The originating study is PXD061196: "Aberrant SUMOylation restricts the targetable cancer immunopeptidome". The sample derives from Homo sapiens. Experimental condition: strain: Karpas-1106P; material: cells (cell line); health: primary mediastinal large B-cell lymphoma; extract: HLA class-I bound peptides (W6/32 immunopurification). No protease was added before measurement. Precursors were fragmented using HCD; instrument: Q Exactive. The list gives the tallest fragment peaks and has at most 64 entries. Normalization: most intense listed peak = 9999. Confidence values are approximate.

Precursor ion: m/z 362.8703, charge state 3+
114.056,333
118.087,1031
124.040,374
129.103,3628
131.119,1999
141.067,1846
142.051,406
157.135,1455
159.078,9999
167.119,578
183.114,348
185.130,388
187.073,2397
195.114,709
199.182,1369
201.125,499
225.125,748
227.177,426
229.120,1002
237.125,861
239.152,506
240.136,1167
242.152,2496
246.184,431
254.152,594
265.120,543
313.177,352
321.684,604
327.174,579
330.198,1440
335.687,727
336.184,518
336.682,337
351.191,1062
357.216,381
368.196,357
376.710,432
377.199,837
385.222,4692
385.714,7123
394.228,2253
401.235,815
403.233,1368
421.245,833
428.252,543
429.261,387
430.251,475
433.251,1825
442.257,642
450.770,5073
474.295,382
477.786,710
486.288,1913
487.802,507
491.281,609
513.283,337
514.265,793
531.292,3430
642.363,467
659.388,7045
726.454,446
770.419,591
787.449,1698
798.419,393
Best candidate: DALQKQREV
How sure: 99%
Modifications: none
Chemical formula: C45H79N15O16
Calculated mass: 1085.5829 Da
Intensity explained: 65%
Observed mass: 1085.589 Da
Order not fixed by the main ion series: R7-E8
Peaks accounted for: {"y1": 118.087, "y3": 403.233, "y4": 531.292, "y5": 659.388, "y5²⁺": 330.198, "y6": 787.449, "y6²⁺": 394.228, "y7²⁺": 450.770, "y8²⁺": 486.288, "b2": 187.073, "y2-H2O": 229.120, "y3-H2O": 385.222, "y4-H2O": 513.283, "y4-NH3": 514.265, "y5-NH3": 642.363, "y5-NH3²⁺": 321.684, "y6-NH3": 770.419, "y6-NH3²⁺": 385.714, "y7-NH3²⁺": 442.257, "a2": 159.078, "int AL-CO": 157.135, "int AL": 185.130, "int LQ": 242.152}